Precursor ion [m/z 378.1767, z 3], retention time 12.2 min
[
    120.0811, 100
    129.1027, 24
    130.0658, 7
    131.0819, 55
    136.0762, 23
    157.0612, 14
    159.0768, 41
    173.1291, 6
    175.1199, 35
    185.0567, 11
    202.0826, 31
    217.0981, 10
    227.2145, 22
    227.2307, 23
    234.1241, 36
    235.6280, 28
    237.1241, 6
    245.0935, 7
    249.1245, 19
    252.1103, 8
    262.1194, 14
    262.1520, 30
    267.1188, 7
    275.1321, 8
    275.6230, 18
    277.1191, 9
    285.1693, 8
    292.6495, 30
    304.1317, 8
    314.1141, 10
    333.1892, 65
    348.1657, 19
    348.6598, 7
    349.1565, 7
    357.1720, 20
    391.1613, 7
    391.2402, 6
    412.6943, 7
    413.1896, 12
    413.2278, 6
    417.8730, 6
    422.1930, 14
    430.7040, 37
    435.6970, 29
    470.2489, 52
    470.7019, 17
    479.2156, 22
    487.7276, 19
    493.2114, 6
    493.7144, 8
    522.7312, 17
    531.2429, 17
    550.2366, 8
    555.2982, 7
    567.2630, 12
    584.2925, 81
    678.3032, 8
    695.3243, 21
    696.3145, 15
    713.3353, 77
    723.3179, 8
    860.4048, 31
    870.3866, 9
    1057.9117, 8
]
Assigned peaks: y1 +R = 175.12; y2 +S = 262.15; y3 +A = 333.19; y4 +H = 470.25; y4^2 = 235.63; y5 +N = 584.29; y5^2 = 292.65; y6 +E = 713.34; y6^2 = 357.17; y7 +F = 860.40; y7^2 = 430.70; y8^2 +N = 487.73; y9^2 +S = 531.24; b2 +AS = 159.08; y5-17 = 567.26; y6-18 = 695.32; y6-17 = 696.31; y6-18^2 = 348.17; y6-17^2 = 348.66; y7-17^2 = 422.19; y8-17^2 = 479.22; y9-17^2 = 522.73; b9-18^2 = 470.70; a2 = 131.08; SN internal = 202.08; NF-28 internal = 234.12; FE-28 internal = 249.12; NH internal = 252.11; NF internal = 262.12; FE internal = 277.12; NFE internal = 391.16; imm. F = 120.08
Candidate sequences:
1) ASNFENHASR, very high, 99%
Theoretical neutral mass: 1131.5057 Da
Bond coverage: 9 of 9
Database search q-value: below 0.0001
Order not fixed by the main ion series: none

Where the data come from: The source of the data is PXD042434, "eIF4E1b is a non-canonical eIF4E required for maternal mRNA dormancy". Sample origin: Danio rerio. Protease: trypsin. Peptides were fragmented with HCD.